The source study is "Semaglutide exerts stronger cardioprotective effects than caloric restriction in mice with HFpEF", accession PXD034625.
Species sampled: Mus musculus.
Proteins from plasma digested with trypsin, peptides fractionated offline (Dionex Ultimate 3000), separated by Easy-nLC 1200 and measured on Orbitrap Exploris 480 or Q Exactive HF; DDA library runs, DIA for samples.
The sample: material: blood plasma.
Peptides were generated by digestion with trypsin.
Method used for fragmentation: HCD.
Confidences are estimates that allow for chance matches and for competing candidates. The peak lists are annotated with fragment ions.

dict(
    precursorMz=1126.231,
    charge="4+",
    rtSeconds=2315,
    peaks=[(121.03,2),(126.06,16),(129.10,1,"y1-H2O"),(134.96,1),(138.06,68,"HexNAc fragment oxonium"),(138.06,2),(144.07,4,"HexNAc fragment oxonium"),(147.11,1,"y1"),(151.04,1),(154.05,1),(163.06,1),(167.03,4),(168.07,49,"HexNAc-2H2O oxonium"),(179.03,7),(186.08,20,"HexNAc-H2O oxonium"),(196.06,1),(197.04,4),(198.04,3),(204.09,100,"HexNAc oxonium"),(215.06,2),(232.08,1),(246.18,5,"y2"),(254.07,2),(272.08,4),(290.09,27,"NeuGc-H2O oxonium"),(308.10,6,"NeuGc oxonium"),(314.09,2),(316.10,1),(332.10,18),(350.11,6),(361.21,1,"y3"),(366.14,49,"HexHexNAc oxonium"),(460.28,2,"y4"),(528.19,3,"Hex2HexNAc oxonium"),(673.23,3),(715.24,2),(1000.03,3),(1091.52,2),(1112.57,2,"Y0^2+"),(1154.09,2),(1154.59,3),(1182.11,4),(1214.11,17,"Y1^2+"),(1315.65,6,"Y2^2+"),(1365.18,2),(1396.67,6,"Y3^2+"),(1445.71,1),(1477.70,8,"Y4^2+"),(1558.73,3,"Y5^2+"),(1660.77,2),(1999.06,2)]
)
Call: IN[Glycan:HexNAc5Hex4NeuGc2]VSYTGERPSSNM[Oxidation]VIVDVK [fairly confident, 90%]
Elemental formula: C181H297N33O96S; Protein's organism: Mus musculus